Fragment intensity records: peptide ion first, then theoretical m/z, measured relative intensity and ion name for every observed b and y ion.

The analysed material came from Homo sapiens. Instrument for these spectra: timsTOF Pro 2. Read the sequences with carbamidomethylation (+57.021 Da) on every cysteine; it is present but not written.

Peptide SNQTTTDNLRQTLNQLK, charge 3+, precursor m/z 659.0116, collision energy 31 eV
- {"mz": 330.141, "i": 404} [b3]
- {"mz": 431.188, "i": 397} [b4]
- {"mz": 500.799, "i": 820} [y8^2]
- {"mz": 502.298, "i": 443} [y4]
- {"mz": 614.362, "i": 377} [y10^2]
- {"mz": 615.382, "i": 370} [y5]
- {"mz": 671.875, "i": 919} [y11^2]
- {"mz": 716.430, "i": 404} [y6]
- {"mz": 722.399, "i": 973} [y12^2]
- {"mz": 772.923, "i": 999} [y13^2]
- {"mz": 823.447, "i": 860} [y14^2]
- {"mz": 887.476, "i": 635} [y15^2]
- {"mz": 1227.717, "i": 331} [y10]

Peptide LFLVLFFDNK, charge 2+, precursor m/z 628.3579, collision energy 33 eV
- {"mz": 261.156, "i": 428} [y2]
- {"mz": 261.160, "i": 622} [b2]
- {"mz": 374.244, "i": 428} [b3]
- {"mz": 376.183, "i": 683} [y3]
- {"mz": 523.251, "i": 130} [y4]
- {"mz": 670.320, "i": 720} [y5]
- {"mz": 783.404, "i": 688} [y6]
- {"mz": 882.472, "i": 999} [y7]
- {"mz": 995.556, "i": 112} [y8]
- {"mz": 995.560, "i": 572} [b8]
- {"mz": 1142.625, "i": 404} [y9]

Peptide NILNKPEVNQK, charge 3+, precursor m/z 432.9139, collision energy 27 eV
- {"mz": 341.218, "i": 172} [b3]
- {"mz": 357.693, "i": 429} [y6^2]
- {"mz": 389.214, "i": 312} [y3]
- {"mz": 421.740, "i": 157} [y7^2]
- {"mz": 455.261, "i": 243} [b4]
- {"mz": 478.762, "i": 309} [y8^2]
- {"mz": 488.283, "i": 238} [y4]
- {"mz": 535.304, "i": 229} [y9^2]
- {"mz": 617.325, "i": 60} [y5]
- {"mz": 714.378, "i": 999} [y6]
- {"mz": 842.473, "i": 272} [y7]
- {"mz": 956.516, "i": 83} [y8]

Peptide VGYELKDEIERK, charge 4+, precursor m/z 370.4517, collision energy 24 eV
- {"mz": 432.257, "i": 935} [y3]
- {"mz": 459.256, "i": 699} [y7^2]
- {"mz": 545.341, "i": 514} [y4]
- {"mz": 562.287, "i": 814} [b5]
- {"mz": 580.320, "i": 999} [y9^2]
- {"mz": 674.383, "i": 628} [y5]
- {"mz": 789.410, "i": 728} [y6]
- {"mz": 917.505, "i": 450} [y7]

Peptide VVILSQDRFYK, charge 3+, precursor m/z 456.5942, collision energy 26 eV
- {"mz": 528.777, "i": 884} [y8^2]
- {"mz": 585.319, "i": 983} [y9^2]
- {"mz": 634.854, "i": 860} [y10^2]
- {"mz": 728.373, "i": 177} [y5]
- {"mz": 943.463, "i": 999} [y7]
- {"mz": 1056.547, "i": 484} [y8]

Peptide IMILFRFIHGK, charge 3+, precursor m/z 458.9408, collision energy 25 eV
- {"mz": 245.132, "i": 730} [b2]
- {"mz": 341.193, "i": 957} [y3]
- {"mz": 454.277, "i": 701} [y4]
- {"mz": 509.303, "i": 999} [y8^2]
- {"mz": 565.845, "i": 985} [y9^2]
- {"mz": 601.346, "i": 531} [y5]
- {"mz": 631.366, "i": 928} [y10^2]
- {"mz": 774.469, "i": 156} [b6]
- {"mz": 904.515, "i": 708} [y7]
- {"mz": 921.538, "i": 305} [b7]
- {"mz": 1034.622, "i": 369} [b8]

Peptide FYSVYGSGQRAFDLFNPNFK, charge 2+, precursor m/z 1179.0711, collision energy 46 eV
- {"mz": 294.181, "i": 859} [y2]
- {"mz": 398.171, "i": 798} [b3]
- {"mz": 505.277, "i": 508} [y4]
- {"mz": 619.320, "i": 999} [y5]
- {"mz": 660.303, "i": 403} [b5]
- {"mz": 879.472, "i": 710} [y7]
- {"mz": 1478.670, "i": 508} [b13]

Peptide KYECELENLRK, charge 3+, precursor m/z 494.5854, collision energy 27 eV
- {"mz": 292.166, "i": 999} [b2]
- {"mz": 421.208, "i": 525} [b3]
- {"mz": 530.341, "i": 931} [y4]
- {"mz": 531.274, "i": 745} [y8^2]
- {"mz": 581.239, "i": 474} [b4]
- {"mz": 595.795, "i": 982} [y9^2]
- {"mz": 659.383, "i": 838} [y5]
- {"mz": 668.322, "i": 660} [b10^2]
- {"mz": 677.327, "i": 838} [y10^2]
- {"mz": 710.281, "i": 703} [b5]
- {"mz": 772.468, "i": 719} [y6]
- {"mz": 823.365, "i": 898} [b6]
- {"mz": 901.510, "i": 576} [y7]
- {"mz": 1061.541, "i": 974} [y8]

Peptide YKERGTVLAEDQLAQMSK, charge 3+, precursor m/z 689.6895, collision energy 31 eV
- {"mz": 234.145, "i": 384} [y2]
- {"mz": 365.185, "i": 513} [y3]
- {"mz": 403.215, "i": 518} [y7^2]
- {"mz": 417.727, "i": 699} [b7^2]
- {"mz": 421.208, "i": 527} [b3]
- {"mz": 460.729, "i": 148} [y8^2]
- {"mz": 474.269, "i": 934} [b8^2]
- {"mz": 493.244, "i": 458} [y4]
- {"mz": 509.788, "i": 550} [b9^2]
- {"mz": 525.250, "i": 467} [y9^2]
- {"mz": 560.769, "i": 240} [y10^2]
- {"mz": 564.281, "i": 712} [y5]
- {"mz": 574.309, "i": 999} [b10^2]
- {"mz": 577.309, "i": 365} [b4]
- {"mz": 617.311, "i": 486} [y11^2]
- {"mz": 631.822, "i": 916} [b11^2]
- {"mz": 666.845, "i": 236} [y12^2]
- {"mz": 677.365, "i": 287} [y6]
- {"mz": 695.852, "i": 509} [b12^2]
- {"mz": 717.369, "i": 231} [y13^2]
- {"mz": 735.378, "i": 467} [b6]
- {"mz": 752.394, "i": 620} [b13^2]
- {"mz": 787.912, "i": 347} [b14^2]
- {"mz": 805.424, "i": 638} [y7]
- {"mz": 823.930, "i": 375} [y15^2]
- {"mz": 834.447, "i": 495} [b7]
- {"mz": 851.942, "i": 444} [b15^2]
- {"mz": 888.451, "i": 476} [y16^2]
- {"mz": 917.462, "i": 240} [b16^2]
- {"mz": 920.451, "i": 532} [y8]
- {"mz": 947.531, "i": 500} [b8]
- {"mz": 960.978, "i": 444} [b17^2]
- {"mz": 1018.568, "i": 264} [b9]
- {"mz": 1049.493, "i": 139} [y9]
- {"mz": 1120.530, "i": 611} [y10]
- {"mz": 1147.611, "i": 412} [b10]
- {"mz": 1233.614, "i": 217} [y11]
- {"mz": 1262.638, "i": 240} [b11]

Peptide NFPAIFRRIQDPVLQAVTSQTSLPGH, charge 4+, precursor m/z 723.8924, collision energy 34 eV
- {"mz": 310.151, "i": 631} [y3]
- {"mz": 423.235, "i": 654} [y4]
- {"mz": 510.267, "i": 683} [y5]
- {"mz": 611.315, "i": 661} [y6]
- {"mz": 679.870, "i": 999} [b11^2]
- {"mz": 719.388, "i": 901} [y14^2]
- {"mz": 777.931, "i": 751} [b13^2]
- {"mz": 826.405, "i": 421} [y8]
- {"mz": 834.473, "i": 668} [b14^2]
- {"mz": 898.502, "i": 285} [b15^2]
- {"mz": 927.453, "i": 203} [y9]
- {"mz": 934.021, "i": 683} [b16^2]
- {"mz": 983.555, "i": 736} [b17^2]
- {"mz": 1026.521, "i": 368} [y10]

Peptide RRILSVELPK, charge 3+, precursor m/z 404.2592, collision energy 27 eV
- {"mz": 244.166, "i": 54} [y2]
- {"mz": 313.708, "i": 320} [b5^2]
- {"mz": 363.243, "i": 222} [b6^2]
- {"mz": 426.294, "i": 142} [b3]
- {"mz": 427.764, "i": 999} [b7^2]
- {"mz": 484.306, "i": 143} [b8^2]
- {"mz": 539.378, "i": 165} [b4]
- {"mz": 626.410, "i": 134} [b5]
- {"mz": 672.393, "i": 78} [y6]
- {"mz": 725.478, "i": 140} [b6]
- {"mz": 785.477, "i": 24} [y7]
- {"mz": 854.521, "i": 135} [b7]
- {"mz": 967.605, "i": 40} [b8]

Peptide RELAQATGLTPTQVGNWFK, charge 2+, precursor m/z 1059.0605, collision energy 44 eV
- {"mz": 594.303, "i": 761} [y4]
- {"mz": 598.331, "i": 107} [b5]
- {"mz": 651.325, "i": 987} [y5]
- {"mz": 750.393, "i": 523} [y6]
- {"mz": 940.521, "i": 928} [b9]
- {"mz": 1076.552, "i": 999} [y9]
- {"mz": 1367.728, "i": 714} [b13]